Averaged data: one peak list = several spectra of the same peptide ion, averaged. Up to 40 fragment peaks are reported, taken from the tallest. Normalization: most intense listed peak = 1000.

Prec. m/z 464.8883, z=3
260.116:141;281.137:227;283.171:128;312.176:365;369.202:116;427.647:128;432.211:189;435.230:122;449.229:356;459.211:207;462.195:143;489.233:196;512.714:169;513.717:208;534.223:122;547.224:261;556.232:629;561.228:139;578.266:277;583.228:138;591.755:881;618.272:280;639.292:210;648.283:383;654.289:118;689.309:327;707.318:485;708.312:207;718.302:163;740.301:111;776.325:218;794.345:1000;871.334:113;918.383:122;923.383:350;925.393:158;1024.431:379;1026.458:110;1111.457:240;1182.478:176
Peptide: PLASTESEEHHR
Confidence: confident, 99%
Intensity explained: 80%
Peak assignments:
* 794.345 = y6
* 591.755 = y10 2+
* 556.232 = y9 2+
* 707.318 = y5
* 648.283 = y11 2+
* 1024.431 = y8
* 312.176 = y2
* 449.229 = y3
* 923.383 = y7
* 689.309 = y5-H2O
* 578.266 = y4
* 547.224 = y9-H2O 2+
* 1111.457 = y9
* 281.137 = y4-NH3 2+
* 776.325 = y6-H2O
* 639.292 = y11-H2O 2+
* 459.211 = prec-NH3 3+
* 708.312 = y5 M+1
* 432.211 = y3-NH3
* 1182.478 = y10
* 512.714 = y8 2+
* 462.195 = y7 2+
* 260.116 = int. AST
* 561.228 = y4-NH3
* 583.228 = y10-NH3 2+
* 369.202 = b4

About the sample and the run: The sample was taken from Zea mays. The spectra were recorded with CID fragmentation.